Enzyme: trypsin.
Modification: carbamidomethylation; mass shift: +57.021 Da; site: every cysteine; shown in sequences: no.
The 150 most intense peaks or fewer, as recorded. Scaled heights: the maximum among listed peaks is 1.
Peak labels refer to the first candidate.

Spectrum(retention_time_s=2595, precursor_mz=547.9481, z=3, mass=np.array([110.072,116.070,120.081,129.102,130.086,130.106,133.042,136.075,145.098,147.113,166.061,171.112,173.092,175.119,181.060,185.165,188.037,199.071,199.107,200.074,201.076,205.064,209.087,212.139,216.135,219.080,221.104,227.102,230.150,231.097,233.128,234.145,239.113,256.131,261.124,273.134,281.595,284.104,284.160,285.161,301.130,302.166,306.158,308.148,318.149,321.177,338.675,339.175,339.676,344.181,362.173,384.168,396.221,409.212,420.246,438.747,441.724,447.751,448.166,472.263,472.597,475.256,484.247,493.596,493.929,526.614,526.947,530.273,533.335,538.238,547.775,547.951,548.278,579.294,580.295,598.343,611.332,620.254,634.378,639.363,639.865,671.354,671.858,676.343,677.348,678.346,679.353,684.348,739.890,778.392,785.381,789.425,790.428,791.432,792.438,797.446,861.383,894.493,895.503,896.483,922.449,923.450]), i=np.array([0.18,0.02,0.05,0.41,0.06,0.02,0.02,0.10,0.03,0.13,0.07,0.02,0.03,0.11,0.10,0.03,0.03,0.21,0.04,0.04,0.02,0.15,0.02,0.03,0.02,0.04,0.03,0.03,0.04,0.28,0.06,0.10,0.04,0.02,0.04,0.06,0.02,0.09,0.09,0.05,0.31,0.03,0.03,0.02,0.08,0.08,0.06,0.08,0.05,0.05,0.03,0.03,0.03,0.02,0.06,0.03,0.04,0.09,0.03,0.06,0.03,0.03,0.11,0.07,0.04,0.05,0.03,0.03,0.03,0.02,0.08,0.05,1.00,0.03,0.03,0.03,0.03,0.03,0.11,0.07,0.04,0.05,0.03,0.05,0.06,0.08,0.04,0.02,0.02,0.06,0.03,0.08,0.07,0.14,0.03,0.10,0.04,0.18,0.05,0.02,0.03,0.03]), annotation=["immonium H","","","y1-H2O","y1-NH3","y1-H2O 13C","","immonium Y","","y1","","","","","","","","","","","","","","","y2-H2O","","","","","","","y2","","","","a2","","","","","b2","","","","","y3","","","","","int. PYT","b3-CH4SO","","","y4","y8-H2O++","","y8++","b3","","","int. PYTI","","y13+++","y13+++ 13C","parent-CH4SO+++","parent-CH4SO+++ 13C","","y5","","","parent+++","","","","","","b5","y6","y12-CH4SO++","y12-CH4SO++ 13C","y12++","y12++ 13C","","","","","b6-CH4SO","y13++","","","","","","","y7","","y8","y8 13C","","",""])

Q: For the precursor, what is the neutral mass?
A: (m/z − 1.00728) × 3 = 1640.822 Da.

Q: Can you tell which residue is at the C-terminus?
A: K, lysine.

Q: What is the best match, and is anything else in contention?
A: YHM[+15.9949]ATKPYTIVSSK, probability 99%